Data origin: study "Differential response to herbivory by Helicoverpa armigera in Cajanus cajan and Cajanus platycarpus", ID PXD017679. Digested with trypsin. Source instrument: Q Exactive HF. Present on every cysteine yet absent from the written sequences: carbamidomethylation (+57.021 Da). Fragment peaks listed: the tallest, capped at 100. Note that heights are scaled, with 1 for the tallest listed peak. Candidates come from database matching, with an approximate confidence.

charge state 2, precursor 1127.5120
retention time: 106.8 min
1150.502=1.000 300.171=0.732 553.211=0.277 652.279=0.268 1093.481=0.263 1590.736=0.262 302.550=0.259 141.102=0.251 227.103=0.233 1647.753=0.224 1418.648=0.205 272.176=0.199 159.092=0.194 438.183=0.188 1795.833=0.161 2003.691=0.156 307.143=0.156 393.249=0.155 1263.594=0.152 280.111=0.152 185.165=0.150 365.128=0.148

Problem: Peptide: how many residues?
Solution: Peptide length = 19 residues.

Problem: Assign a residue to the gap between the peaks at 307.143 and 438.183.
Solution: Spacing 131.040 -> methionine (M), residue mass 131.040.

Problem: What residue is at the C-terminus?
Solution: K (lysine).

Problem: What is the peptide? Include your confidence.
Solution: IWCFGPETLGPNMVVDMCK (prob. 0.99)

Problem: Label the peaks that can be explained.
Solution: {"Imm-W": 159.09, "internal PE": 227.10, "a2": 272.18, "b2": 300.17, "y2": 307.14, "internal CFG": 365.13, "y3": 438.18, "y4": 553.21, "y5": 652.28, "y9": 1093.48, "y10": 1150.50, "y11": 1263.59, "y14": 1590.74, "y15": 1647.75}

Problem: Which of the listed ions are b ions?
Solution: b2.

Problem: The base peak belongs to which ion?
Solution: You are looking at y10 at m/z 1150.502, which corresponds to the last 10 residues (GPNMVVDMCK), charge 1+.

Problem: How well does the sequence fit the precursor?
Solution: The computed m/z is 1127.5118; the error is therefore +0.2 ppm.

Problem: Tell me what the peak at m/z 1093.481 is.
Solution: m/z 1093.481 represents y9, namely the last 9 residues (PNMVVDMCK), charge 1+.